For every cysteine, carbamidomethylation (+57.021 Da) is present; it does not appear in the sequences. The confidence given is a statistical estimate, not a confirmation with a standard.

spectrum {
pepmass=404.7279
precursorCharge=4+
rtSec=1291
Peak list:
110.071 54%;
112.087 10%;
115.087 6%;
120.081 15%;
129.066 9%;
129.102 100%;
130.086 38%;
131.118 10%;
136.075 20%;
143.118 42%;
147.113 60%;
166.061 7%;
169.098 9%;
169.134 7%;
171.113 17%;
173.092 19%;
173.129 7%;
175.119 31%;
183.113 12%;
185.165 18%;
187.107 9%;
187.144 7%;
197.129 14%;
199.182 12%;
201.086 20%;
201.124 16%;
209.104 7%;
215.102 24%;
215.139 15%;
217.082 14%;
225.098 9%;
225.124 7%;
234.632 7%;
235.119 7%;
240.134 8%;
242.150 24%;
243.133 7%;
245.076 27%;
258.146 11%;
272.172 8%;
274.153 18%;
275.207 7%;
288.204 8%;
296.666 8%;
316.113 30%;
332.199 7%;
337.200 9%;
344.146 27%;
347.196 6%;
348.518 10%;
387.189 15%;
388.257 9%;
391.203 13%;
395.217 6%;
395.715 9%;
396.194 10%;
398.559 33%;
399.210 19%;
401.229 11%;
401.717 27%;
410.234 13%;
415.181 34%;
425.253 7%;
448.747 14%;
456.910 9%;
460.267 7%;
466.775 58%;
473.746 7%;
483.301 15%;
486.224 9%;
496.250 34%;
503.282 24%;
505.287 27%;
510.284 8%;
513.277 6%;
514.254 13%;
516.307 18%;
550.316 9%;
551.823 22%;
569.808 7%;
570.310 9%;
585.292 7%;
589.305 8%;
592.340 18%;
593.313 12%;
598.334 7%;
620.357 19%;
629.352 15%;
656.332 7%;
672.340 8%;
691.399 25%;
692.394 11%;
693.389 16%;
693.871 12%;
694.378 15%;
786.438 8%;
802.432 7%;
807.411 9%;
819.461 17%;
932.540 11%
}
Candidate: VDEAVAVLQAHHAKK - 0.99
Mods: none; Molecular formula: C71H118N22O21; Precursor mass error: -1.0 ppm; Cleavages seen: 12 of 14; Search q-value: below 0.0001; Stretches of unproven order: V1-D2, H12-A13
Peak annotations: 147.113 = y1, 275.207 = y2, 483.301 = y4, 620.357 = y5, 691.399 = y6, 819.461 = y7, 410.234 = y7^2, 932.540 = y8, 466.775 = y8^2, 516.307 = y9^2, 551.823 = y10^2, 215.102 = b2, 344.146 = b3, 415.181 = b4, 514.254 = b5, 585.292 = b6, 129.102 = y1-H2O, 130.086 = y1-NH3, 802.432 = y7-NH3, 401.717 = y7-NH3^2, 692.394 = y13-H2O^2, 187.107 = a2, 387.189 = a4, 242.150 = internal-AVA, 316.113 = internal-DEA, 337.200 = internal-HAK, 110.071 = imm. H

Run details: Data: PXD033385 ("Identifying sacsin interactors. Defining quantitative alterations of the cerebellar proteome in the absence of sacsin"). The study's record names Homo sapiens and Mus musculus. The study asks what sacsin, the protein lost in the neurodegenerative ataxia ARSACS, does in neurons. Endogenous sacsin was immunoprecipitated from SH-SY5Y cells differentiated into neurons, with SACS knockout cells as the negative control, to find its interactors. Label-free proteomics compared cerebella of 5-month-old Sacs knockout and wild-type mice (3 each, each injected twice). The sample: strain: C57BL/6; material: cerebellum; genotype: wild type; extract: whole tissue lysate (8 M urea); method: Orbitrap Exploris 480. Enzyme used for proteolysis: trypsin. Fragmentation method: HCD.